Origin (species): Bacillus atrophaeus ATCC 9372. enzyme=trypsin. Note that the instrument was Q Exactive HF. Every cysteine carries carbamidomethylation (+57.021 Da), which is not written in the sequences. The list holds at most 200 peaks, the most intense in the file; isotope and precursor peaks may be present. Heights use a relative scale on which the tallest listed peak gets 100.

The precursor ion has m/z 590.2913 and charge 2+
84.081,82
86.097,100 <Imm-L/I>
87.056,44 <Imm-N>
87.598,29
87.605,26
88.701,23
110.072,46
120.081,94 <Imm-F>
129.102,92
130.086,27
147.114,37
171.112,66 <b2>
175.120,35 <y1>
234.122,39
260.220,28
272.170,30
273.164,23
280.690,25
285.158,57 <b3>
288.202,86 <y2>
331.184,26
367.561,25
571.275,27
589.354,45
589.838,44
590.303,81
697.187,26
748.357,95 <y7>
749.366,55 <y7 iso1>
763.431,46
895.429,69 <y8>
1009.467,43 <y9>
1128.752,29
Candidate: VANFGNSSDLR (very strong)
Modified residues: none
Elemental formula: C49H78N16O18
Matched intensity: 46%
Backbone bonds with an ion: 5 of 10
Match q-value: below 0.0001
Source protein: Membrane bound serine protease Do, quality control protease (Heat-shock protein) (BATR1942_04135, A0ABM5LVJ3)
Protein's organism: Bacillus atrophaeus
Stretches of unproven order: V1-A2, G5-D9